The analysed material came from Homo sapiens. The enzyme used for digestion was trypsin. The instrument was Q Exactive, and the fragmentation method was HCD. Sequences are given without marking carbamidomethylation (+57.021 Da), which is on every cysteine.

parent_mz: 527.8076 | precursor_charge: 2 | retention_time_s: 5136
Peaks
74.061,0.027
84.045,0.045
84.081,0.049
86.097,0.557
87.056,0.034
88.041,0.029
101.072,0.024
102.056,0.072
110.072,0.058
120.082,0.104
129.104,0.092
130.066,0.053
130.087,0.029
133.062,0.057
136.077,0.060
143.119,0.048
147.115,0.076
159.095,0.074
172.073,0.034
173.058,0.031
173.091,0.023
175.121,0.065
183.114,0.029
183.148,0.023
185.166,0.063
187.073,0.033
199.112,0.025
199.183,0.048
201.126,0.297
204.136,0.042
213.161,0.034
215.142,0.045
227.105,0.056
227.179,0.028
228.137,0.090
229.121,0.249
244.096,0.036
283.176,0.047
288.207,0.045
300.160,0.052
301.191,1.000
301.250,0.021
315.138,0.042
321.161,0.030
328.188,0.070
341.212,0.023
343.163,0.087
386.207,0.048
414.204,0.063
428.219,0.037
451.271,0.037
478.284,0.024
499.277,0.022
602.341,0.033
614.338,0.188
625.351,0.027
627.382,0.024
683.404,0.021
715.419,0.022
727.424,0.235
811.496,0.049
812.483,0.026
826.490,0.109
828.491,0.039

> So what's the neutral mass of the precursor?
1053.601 Da = 2 × (m/z − 1.00728).

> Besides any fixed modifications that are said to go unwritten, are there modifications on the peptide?
Negative.

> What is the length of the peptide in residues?
8 residues.

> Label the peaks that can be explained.
175.121 [y_1], 451.271 [y_3], 614.338 [y_4], 727.424 [y_5], 826.490 [y_6], 229.121 [b_2], 328.188 [b_3], 321.161 [y_2-NH3], 88.041 [a_1], 201.126 [a_2], 86.097 [immonium L/I], 136.077 [immonium Y]

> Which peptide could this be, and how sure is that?
DLVLYLYR
Posterior probability: 98%